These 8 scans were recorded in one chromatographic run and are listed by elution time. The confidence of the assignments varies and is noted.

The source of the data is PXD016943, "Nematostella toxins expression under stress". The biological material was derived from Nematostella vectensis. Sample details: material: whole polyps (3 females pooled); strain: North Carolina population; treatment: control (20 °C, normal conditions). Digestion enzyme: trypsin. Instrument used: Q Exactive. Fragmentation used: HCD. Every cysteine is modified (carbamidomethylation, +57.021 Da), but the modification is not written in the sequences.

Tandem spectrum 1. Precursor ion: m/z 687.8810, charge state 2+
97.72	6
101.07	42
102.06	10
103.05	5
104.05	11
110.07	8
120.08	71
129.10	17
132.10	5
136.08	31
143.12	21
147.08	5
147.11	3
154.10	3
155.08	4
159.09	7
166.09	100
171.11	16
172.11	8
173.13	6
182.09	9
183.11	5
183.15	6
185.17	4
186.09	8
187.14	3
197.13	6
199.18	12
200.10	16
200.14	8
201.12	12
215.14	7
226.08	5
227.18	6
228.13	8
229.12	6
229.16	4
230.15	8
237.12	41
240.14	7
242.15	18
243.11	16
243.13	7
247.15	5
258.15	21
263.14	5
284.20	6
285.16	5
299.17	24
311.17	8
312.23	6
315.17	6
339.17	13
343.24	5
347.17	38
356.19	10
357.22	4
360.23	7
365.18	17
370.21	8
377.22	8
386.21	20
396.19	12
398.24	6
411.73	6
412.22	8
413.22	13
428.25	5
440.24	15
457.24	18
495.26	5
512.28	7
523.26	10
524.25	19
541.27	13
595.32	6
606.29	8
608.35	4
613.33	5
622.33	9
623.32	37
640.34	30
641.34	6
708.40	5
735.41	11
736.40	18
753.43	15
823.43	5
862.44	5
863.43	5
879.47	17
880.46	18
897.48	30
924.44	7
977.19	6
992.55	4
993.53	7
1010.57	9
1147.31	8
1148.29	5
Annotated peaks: {"166.09": "y1 +F", "237.12": "y2 +A", "365.18": "y3 +Q", "622.33": "y6 +SGI", "735.41": "y7 +I", "243.11": "b2 +QN", "356.19": "b3 +L", "413.22": "b4 +G", "541.27": "b5 +Q", "640.34": "b6 +V", "753.43": "b7 +I", "897.48": "b9 +SG", "1010.57": "b10 +I", "347.17": "y3-H2O", "226.08": "b2-NH3", "339.17": "b3-NH3", "396.19": "b4-NH3", "523.26": "b5-H2O", "524.25": "b5-NH3", "623.32": "b6-NH3", "736.40": "b7-NH3", "823.43": "b8-NH3", "879.47": "b9-H2O", "880.46": "b9-NH3", "992.55": "b10-H2O", "101.07": "a1", "143.12": "int LG-CO", "171.11": "int LG", "172.11": "int QA-CO", "173.13": "int IS-CO", "183.11": "int IS-H2O", "186.09": "int GQ", "200.10": "int QA", "200.14": "int NL-CO", "201.12": "int IS", "228.13": "int NL", "240.14": "int ISG-H2O", "242.15": "int IQ", "258.15": "int ISG", "285.16": "int NLG", "299.17": "int LGQ", "357.22": "int VISG", "370.21": "int GIQA", "386.21": "int SGIQ", "398.24": "int LGQV", "428.25": "int QVIS", "120.08": "immonium F"}
Top candidate: QNLGQVISGIQAF (99%)
Monoisotopic mass: 1373.7303 Da; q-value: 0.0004; Protein match: Uncharacterized protein (NEMVEDRAFT_v1g200105, A7RPE6); Position in protein: 1214-1226; Taxon: Nematostella vectensis

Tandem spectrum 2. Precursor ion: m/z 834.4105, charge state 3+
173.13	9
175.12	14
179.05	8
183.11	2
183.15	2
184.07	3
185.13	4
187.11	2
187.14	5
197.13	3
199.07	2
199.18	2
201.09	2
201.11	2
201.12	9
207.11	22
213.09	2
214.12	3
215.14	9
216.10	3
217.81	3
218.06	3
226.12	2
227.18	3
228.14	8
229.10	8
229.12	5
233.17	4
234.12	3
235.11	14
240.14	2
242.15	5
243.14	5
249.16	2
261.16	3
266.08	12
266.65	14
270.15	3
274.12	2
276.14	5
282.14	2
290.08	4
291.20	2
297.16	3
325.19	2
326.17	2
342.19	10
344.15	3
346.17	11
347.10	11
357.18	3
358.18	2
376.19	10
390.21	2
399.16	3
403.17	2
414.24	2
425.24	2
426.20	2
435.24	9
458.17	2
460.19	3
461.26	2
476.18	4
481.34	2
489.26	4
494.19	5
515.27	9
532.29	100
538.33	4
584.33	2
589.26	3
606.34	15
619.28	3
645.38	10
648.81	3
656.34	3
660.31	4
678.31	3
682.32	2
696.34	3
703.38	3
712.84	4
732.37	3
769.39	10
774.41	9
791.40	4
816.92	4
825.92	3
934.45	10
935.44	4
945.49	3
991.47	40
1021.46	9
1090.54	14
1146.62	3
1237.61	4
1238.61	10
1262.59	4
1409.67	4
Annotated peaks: {"175.12": "y1 +R", "435.24": "y3 +PY", "532.29": "y4 +P", "266.65": "y4++", "645.38": "y5 +L", "774.41": "y6 +E", "934.45": "y7 +C", "991.47": "y8 +G", "1090.54": "y9 +V", "1237.61": "y10 +F", "235.11": "b2 +SF", "494.19": "b5 +SGD", "678.31": "b7 +IA", "791.40": "b8 +I", "1021.46": "b10 +DD", "1262.59": "b12 +LQ", "1409.67": "b13 +F", "515.27": "y4-NH3", "476.18": "b5-H2O", "589.26": "b6-H2O", "660.31": "b7-H2O", "207.11": "a2", "185.13": "int IA", "201.12": "int DI-CO", "215.14": "int EL-CO", "218.06": "int GC", "229.12": "int DI", "242.15": "int LQ", "243.14": "int EL", "276.14": "int QF", "290.08": "int CE", "344.15": "int IDD", "347.10": "int GCE", "357.18": "int DLQ", "358.18": "int PPY", "403.17": "int CEL", "460.19": "int GCEL", "1238.61": "y10 13C"}
Top candidate: SFSGDIAIDDLQFVGCELPPYR selected as M+2 (99%)
Monoisotopic mass: 2498.1788 Da; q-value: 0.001; Protein match: MAM and LDL-receptor class A domain-containing protein (NEMVEDRAFT_v1g239043, A7RL31); Position in protein: 2518-2539; Taxon: Nematostella vectensis

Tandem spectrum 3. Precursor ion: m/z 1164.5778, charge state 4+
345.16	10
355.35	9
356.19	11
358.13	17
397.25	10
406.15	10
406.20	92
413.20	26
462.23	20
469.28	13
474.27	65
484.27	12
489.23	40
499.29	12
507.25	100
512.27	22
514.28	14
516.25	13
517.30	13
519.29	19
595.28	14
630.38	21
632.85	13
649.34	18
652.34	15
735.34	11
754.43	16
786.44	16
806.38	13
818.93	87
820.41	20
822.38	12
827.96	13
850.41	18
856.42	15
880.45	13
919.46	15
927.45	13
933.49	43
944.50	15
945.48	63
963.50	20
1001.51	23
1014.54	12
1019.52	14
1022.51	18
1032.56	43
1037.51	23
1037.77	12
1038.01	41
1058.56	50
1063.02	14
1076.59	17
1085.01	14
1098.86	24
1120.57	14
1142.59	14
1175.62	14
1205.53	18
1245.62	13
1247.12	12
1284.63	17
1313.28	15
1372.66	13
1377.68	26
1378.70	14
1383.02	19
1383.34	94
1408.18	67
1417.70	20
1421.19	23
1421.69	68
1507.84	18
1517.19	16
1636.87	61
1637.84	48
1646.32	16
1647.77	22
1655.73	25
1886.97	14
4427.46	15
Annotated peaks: {"517.30": "y4", "630.38": "y5 +L", "1022.51": "y8 +DNY", "1636.87": "y13", "818.93": "y13++", "1247.12": "y21++", "1372.66": "y24++ +GHG", "1421.19": "y25++ +P", "1646.32": "y28++ +WTY", "1245.62": "y32+++", "1383.02": "y36+++", "406.20": "b3 +LEY", "507.25": "b4 +T", "499.29": "y4-H2O", "489.23": "b4-H2O", "345.16": "int VNM", "413.20": "int PLSD", "512.27": "int PLSDV", "1421.69": "y25++ 13C"}
Top candidate: LEYTPLSDVNMVWTYPGHGPQTMGNLDPFELKDNYLQEIK selected as M+2 (85%) or LEYTPLSDVN[Deamidated]MVWTYPGHGPQTMGNLDPFELKDNYLQEIK selected as M+1 (5%)
The 1 Da shift has two readings: isotope or deamidation.
Monoisotopic mass: 4652.2244 Da; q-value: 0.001; Protein match: JmjC domain-containing protein (NEMVEDRAFT_v1g244906, A7SFI3); Position in protein: 287-326; Taxon: Nematostella vectensis

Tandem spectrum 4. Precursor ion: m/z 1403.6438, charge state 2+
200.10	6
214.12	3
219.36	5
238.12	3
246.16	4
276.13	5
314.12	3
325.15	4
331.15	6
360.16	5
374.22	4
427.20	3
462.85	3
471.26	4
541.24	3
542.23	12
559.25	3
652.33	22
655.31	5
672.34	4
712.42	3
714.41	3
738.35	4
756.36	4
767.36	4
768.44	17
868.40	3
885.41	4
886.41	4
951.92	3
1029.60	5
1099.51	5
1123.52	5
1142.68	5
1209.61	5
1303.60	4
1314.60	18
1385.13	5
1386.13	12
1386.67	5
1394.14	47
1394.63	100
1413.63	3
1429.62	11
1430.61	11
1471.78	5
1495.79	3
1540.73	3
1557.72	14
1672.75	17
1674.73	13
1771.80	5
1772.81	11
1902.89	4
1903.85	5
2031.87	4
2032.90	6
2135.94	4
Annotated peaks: {"246.16": "y2 +AR", "374.22": "y3 +Q", "652.33": "y5 +FM", "767.36": "y6 +D", "1099.51": "y9 +AFN", "1314.60": "y11 +TN", "1429.62": "y12 +D", "1557.72": "y13 +K", "1672.75": "y14 +D", "1771.80": "y15 +V", "886.41": "y15++", "951.92": "y16++ +M", "2031.87": "y17 +E", "1123.52": "y19++ +LT", "200.10": "b2 +QA", "331.15": "b3 +M", "559.25": "b5 +LD", "672.34": "b6 +L", "314.12": "b3-NH3", "427.20": "b4-NH3", "541.24": "b5-H2O", "542.23": "b5-NH3", "655.31": "b6-NH3", "756.36": "b7-NH3", "885.41": "b8-NH3", "2135.94": "b19-NH3", "1394.14": "precursor-NH3++", "360.16": "int MLD", "1430.61": "y12 13C", "1772.81": "y15 13C"}
Top candidate: QAMLDLTEMVDKDTNAFNDFMQAR selected as M+2 (99%)
Monoisotopic mass: 2803.2615 Da; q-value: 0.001; Protein match: Formimidoyltransferase-cyclodeaminase (NEMVEDRAFT_v1g162049, A7RRV9); Position in protein: 431-454; Taxon: Nematostella vectensis

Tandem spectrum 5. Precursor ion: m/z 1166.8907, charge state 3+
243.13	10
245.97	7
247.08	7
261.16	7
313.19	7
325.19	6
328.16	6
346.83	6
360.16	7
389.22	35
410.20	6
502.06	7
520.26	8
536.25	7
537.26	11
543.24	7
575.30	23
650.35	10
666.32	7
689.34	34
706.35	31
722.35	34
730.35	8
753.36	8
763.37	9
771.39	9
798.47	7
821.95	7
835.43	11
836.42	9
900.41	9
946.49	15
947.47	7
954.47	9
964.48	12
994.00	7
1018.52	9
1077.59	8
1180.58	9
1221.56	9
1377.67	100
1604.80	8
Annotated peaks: {"537.26": "y5", "722.35": "y8 +GGA", "835.43": "y9 +I", "964.48": "y10 +E", "1377.67": "y15", "689.34": "y15++", "1604.80": "y17 +NI", "261.16": "b2 +LF", "389.22": "b3 +Q", "575.30": "b4 +W", "706.35": "b5 +M", "763.37": "b6 +G", "243.13": "int EI", "313.19": "int VNV", "325.19": "int NIP", "328.16": "int NVN", "543.24": "int PTSGAE"}
Top candidate: LFQWMGPMGSDCGIVNVNIPTSGAEIGGAFGGEK selected as M+2 (70%) or LFQWMGPMGSDCGIVN[Deamidated]VNIPTSGAEIGGAFGGEK selected as M+1 (15%) or another sequence or form (15%)
The 1 Da shift has two readings: isotope or deamidation.
Protein match: aldehyde dehydrogenase (NAD(+)) (NEMVEDRAFT_v1g175287, A7SXC6); Position in protein: 474-507; Taxon: Nematostella vectensis

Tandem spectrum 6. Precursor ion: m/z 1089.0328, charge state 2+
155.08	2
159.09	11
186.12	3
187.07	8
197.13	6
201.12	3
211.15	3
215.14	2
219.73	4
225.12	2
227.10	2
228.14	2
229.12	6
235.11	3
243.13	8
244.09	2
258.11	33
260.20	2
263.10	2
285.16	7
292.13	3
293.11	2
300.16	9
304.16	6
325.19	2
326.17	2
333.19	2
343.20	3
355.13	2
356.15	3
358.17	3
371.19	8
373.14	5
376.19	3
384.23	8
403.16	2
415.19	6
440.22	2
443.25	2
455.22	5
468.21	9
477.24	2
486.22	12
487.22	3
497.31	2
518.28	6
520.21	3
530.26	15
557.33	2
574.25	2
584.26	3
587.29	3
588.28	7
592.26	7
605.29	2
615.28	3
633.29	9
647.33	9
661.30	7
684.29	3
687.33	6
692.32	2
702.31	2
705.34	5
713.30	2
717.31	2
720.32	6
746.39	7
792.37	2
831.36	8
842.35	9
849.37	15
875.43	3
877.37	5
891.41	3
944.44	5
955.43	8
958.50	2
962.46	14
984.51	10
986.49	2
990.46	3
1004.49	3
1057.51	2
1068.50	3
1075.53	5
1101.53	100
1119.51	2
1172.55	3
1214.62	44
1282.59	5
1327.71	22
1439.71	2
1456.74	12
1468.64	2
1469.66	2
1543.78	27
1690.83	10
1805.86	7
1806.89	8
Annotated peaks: {"260.20": "y2 +LK", "518.28": "y4 +EE", "647.33": "y5 +E", "746.39": "y6 +V", "875.43": "y7 +E", "1004.49": "y8 +E", "1101.53": "y9 +P", "1214.62": "y10 +L", "1327.71": "y11 +I", "1456.74": "y12 +E", "1543.78": "y13 +S", "1690.83": "y14 +F", "1805.86": "y15 +D", "258.11": "b3 +AGE", "371.19": "b4 +L", "486.22": "b5 +D", "633.29": "b6 +F", "720.32": "b7 +S", "849.37": "b8 +E", "962.46": "b9 +I", "1075.53": "b10 +L", "1439.71": "y12-NH3", "468.21": "b5-H2O", "615.28": "b6-H2O", "702.31": "b7-H2O", "831.36": "b8-H2O", "944.44": "b9-H2O", "1057.51": "b10-H2O", "343.20": "a4", "605.29": "a6", "187.07": "int GE", "201.12": "int LD-CO", "211.15": "int LP", "215.14": "int EL-CO", "225.12": "int EL-H2O", "227.10": "int PE", "229.12": "int LD", "235.11": "int FS", "243.13": "int EL", "263.10": "int DF", "300.16": "int GEL", "356.15": "int PEE", "376.19": "int LDF", "415.19": "int GELD", "443.25": "int SEIL", "455.22": "int PEEV", "477.24": "int FSEI", "584.26": "int PEEVE", "713.30": "int PEEVEE"}
Top candidate: AGELDFSEILPEEVEEELK selected as M+1 (90%)
Monoisotopic mass: 2175.0471 Da; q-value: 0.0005; Protein match: Nucleolar protein 58 (NEMVEDRAFT_v1g238448, A7RI45); Position in protein: 218-236; Taxon: Nematostella vectensis

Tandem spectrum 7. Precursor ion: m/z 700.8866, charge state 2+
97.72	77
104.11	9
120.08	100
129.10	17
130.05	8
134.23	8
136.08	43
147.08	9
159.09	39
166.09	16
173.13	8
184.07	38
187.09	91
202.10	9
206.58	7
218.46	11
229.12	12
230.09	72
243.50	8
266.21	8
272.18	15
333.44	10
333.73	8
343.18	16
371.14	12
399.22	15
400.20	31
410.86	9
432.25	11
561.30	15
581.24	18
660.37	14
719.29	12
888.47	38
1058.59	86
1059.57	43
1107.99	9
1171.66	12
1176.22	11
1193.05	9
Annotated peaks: {"432.25": "y4", "561.30": "y5 +E", "660.37": "y6 +V", "888.47": "y8 +DL", "1058.59": "y10 +GL", "1171.66": "y11 +I", "230.09": "b1 +[Carbamyl]-W", "343.18": "b2 +I", "400.20": "b3 +G", "202.10": "a1", "399.22": "int IGLD", "159.09": "immonium W"}
Top candidate: [Carbamyl]-WIGLDLVEGTVR (90%)
Monoisotopic mass: 1399.7460 Da; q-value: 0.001; Protein match: T-complex protein 1 subunit alpha (NEMVEDRAFT_v1g109595, A7S924); Position in protein: 435-446; Taxon: Nematostella vectensis

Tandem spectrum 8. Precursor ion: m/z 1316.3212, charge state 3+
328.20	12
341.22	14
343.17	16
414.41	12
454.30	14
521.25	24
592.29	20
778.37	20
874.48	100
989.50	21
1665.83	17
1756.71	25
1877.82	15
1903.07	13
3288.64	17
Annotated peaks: {"521.25": "y4", "592.29": "y5 +A", "778.37": "y6 +W", "341.22": "b3 +LIN", "454.30": "b4 +I"}
Top candidate: LINIDLEKPEMENWQTLVDQDSVDVLEWASCVR selected as M+2 (55%) or another sequence or form (45%)